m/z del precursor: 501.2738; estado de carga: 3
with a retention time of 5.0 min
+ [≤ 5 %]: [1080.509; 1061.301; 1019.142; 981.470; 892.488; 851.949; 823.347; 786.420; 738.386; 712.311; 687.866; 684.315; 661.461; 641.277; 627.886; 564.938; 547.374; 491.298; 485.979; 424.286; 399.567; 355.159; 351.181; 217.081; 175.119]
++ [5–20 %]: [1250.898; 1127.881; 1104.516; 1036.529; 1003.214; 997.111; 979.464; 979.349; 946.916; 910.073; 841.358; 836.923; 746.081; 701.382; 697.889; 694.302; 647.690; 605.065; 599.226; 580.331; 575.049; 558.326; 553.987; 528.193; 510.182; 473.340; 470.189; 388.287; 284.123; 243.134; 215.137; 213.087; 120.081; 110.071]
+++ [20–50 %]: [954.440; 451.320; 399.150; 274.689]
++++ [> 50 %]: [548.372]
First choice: LEAPDADELPK(+304.21)
Assignment confidence: very high, 98%
Modifications: a TMTpro tag on K11; Monoisotopic mass: 1500.7996 Da; Matched intensity: 58%; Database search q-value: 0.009; Source protein: Aconitate hydratase, mitochondrial (ACO2, Q99798); Taxon: Homo sapiens; Observed mass: 1500.800 Da
Peak annotations:
- 451.32: y1
- 548.37: y2
- 274.69: y2++
- 661.46: y3
- 243.13: b2
- 712.31: b7
- 841.36: b8
- 954.44: b9
- 694.30: b7-H2O
- 823.35: b8-H2O
- 215.14: a2
- 684.32: a7
- 213.09: internal PD
- 284.12: internal APD
- 355.16: internal APDA
- 399.15: internal PDAD
- 528.19: internal PDADE
- 641.28: internal PDADEL

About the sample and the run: The material is from Homo sapiens. Recorded for this sample: run type: fraction series; material: spinal cord tissue; extract: high-pH reversed-phase peptide fraction; fraction: 23. The digesting enzyme was trypsin. Run on Orbitrap Astral, fragmented with HCD.